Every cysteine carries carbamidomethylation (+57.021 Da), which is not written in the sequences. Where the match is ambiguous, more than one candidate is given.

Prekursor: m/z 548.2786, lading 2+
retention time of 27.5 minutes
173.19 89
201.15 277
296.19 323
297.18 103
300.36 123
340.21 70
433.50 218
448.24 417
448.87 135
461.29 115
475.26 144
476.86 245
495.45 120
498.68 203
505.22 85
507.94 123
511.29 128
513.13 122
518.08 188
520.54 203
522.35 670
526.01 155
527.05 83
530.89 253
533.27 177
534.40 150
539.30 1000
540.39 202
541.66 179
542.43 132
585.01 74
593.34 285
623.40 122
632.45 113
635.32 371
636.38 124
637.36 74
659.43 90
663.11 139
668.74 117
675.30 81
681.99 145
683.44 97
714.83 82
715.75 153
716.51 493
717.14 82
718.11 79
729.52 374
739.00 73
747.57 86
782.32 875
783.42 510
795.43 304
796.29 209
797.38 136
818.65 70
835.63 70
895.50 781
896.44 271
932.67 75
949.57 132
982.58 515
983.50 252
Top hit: ISLFCNVDK - 99%
PTMs: only the fixed ones; Monoisotopic mass: 1094.5430 Da; Precursor error: -0.4 ppm; Share of listed intensity explained: 47%; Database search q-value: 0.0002; Protein: CTP synthase (pyrG, A0AAC9QYV7); Protein positions: 227-235; Stretches of unproven order: N6-D8
Identified fragments:
* 173.19 = a2
* 201.15 = b2
* 296.19 = b3-18
* 448.24 = y7^2+
* 461.29 = b4
* 475.26 = y4
* 539.30 = precursor-18^2+
* 593.34 = a5
* 635.32 = y5
* 636.38 = y5 iso1
* 782.32 = y6
* 783.42 = y6 iso1
* 895.50 = y7
* 896.44 = y7 iso1
* 949.57 = b8
* 982.58 = y8
* 983.50 = y8 iso1

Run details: Species: Eubacterium limosum. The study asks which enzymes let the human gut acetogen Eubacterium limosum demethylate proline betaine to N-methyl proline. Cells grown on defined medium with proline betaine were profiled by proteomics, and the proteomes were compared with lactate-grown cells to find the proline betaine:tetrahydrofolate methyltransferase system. Anaerobic cultures harvested at OD600 0.45; cryogrinding, RIPA and urea/thiourea lysis, TCA precipitation, trypsin digestion; 2D LC (high-pH C18, 8 fractions, then low-pH C18) on Orbitrap Fusion with CID/ETD ion-trap MS2. Experimental condition: strain: ATCC 8486; material: cells; medium: defined medium with 50 mM proline betaine; treatment: growth substrate proline betaine. Cleaved with trypsin. Which instrument? Orbitrap Fusion. Fragment masses are of low resolution, good to about 0.5 m/z.